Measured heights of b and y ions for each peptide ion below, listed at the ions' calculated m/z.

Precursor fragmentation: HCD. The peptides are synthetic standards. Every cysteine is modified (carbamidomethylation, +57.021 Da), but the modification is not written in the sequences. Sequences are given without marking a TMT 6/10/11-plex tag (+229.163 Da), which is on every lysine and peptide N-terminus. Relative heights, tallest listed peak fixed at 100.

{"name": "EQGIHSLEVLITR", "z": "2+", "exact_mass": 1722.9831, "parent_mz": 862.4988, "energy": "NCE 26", "msms": [[175.12, 80, "y1"], [276.17, 26, "y2"], [359.21, 79, "b1"], [389.25, 20, "y3"], [487.27, 53, "b2"], [502.33, 40, "y4"], [544.29, 33, "b3"], [562.30, 49, "b8++"], [601.40, 69, "y5"], [611.84, 95, "b9++"], [657.38, 94, "b4"], [668.38, 76, "b10++"], [683.40, 23, "y12++"], [724.92, 29, "b11++"], [730.45, 26, "y6"], [775.44, 18, "b12++"], [794.44, 40, "b5"], [843.53, 23, "y7"], [881.47, 22, "b6"], [930.56, 49, "y8"], [994.55, 14, "b7"], [1067.62, 100, "y9"], [1123.59, 55, "b8"], [1237.73, 43, "y11"], [1335.75, 26, "b10"], [1365.78, 53, "y12"], [1549.88, 22, "b12"]]}

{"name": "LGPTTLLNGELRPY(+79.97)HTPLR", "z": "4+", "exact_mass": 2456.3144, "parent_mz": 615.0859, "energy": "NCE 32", "msms": [[175.12, 25, "y1"], [343.25, 11, "b1"], [385.26, 19, "y3"], [400.28, 47, "b2"], [486.30, 7, "y4"], [560.28, 4, "y8++"], [598.38, 25, "b4"], [616.82, 22, "y9++"], [699.42, 81, "b5"], [709.85, 46, "y11++"], [766.87, 100, "y12++"], [812.51, 40, "b6"], [823.41, 65, "y13++"], [879.96, 17, "y14++"], [925.59, 5, "b7"], [930.48, 7, "y15++"], [963.44, 23, "y7"]]}

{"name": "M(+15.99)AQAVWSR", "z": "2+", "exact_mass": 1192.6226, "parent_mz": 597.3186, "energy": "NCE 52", "msms": [[175.12, 100, "y1"], [262.15, 22, "y2"], [377.21, 7, "b1"], [448.23, 16, "y3"], [547.30, 6, "y4"], [576.30, 8, "b3"], [618.34, 7, "y5"], [647.34, 4, "b4"], [746.39, 5, "y6"], [817.43, 17, "y7"]]}

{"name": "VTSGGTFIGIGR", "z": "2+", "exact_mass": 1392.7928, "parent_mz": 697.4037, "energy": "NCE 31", "msms": [[175.12, 26, "y1"], [232.14, 3, "y2"], [329.24, 47, "b1"], [345.22, 3, "y3"], [402.25, 7, "y4"], [430.29, 19, "b2"], [515.33, 4, "y5"], [517.32, 12, "b3"], [574.34, 5, "b4"], [631.36, 6, "b5"], [662.40, 6, "y6"], [732.41, 23, "b6"], [763.45, 3, "y7"], [820.47, 6, "y8"], [877.49, 27, "y9"], [879.48, 47, "b7"], [964.52, 46, "y10"], [992.56, 32, "b8"], [1049.58, 49, "b9"], [1065.57, 100, "y11"], [1162.67, 16, "b10"], [1219.69, 23, "b11"]]}